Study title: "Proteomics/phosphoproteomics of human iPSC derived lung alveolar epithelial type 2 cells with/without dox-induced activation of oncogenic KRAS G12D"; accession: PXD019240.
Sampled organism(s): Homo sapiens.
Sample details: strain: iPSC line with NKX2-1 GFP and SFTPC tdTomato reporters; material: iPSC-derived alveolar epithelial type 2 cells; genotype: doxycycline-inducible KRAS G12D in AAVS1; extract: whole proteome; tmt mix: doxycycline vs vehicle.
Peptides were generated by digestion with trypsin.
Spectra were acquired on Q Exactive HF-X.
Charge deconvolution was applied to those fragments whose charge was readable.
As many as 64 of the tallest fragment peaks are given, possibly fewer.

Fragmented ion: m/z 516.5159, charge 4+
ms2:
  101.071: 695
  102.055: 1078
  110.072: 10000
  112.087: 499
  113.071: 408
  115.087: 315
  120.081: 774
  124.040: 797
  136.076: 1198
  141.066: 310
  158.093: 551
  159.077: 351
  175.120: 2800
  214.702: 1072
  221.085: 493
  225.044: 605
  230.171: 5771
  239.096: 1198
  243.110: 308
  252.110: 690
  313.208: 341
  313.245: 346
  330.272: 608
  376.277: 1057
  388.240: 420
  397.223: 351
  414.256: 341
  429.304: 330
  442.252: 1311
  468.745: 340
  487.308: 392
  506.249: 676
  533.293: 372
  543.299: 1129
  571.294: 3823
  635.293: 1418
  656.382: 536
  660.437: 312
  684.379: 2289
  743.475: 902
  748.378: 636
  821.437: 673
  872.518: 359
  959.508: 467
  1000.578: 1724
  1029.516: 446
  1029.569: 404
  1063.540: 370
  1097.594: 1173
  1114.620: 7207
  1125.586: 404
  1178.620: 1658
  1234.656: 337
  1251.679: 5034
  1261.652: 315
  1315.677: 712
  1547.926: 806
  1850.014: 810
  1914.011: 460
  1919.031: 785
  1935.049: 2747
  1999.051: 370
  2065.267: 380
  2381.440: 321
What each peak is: {"101.071": "imm(Q)", "102.055": "imm(E)", "110.072": "imm(H)", "112.087": "imm(R-NH3)", "158.093": "y1-NH3", "175.120": "y1", "230.171": "intact tag", "442.252": "b2-CH4SO", "506.249": "b2", "571.294": "b3-CH4SO", "635.293": "b3", "660.437": "y3", "684.379": "b4-CH4SO", "743.475": "y4-CH4SO", "748.378": "b4", "821.437": "b5-CH4SO", "872.518": "y5-CH4SO", "1000.578": "y6-CH4SO", "1063.540": "b7-CH4SO", "1114.620": "y7-CH4SO", "1178.620": "y7", "1251.679": "y8-CH4SO", "1315.677": "y8"}
Match: [TMT6plex]-M[Oxidation]EELHNQEM[Oxidation]QK[TMT6plex]R
Match confidence: 99%
Other contenders: nothing close
Modified residues: a TMT 6/10/11-plex tag on the N-terminus, oxidation on M1, oxidation on M9 and a TMT 6/10/11-plex tag on K11
Elemental formula: C79[13C]8H145N23[15N]2O28S2
Calculated mass: 2062.0341 Da
Error: +0.2 ppm
Matched intensity: 67%
Backbone bonds with an ion: 6 of 11
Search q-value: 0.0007
From protein: Splicing factor, proline- and glutamine-rich (SFPQ, P23246)
Residues: 549-560
Species: Homo sapiens
Measured neutral mass: 2062.034 Da
Residues whose order the peaks leave open: M1-E2, N6-M9, Q10-K11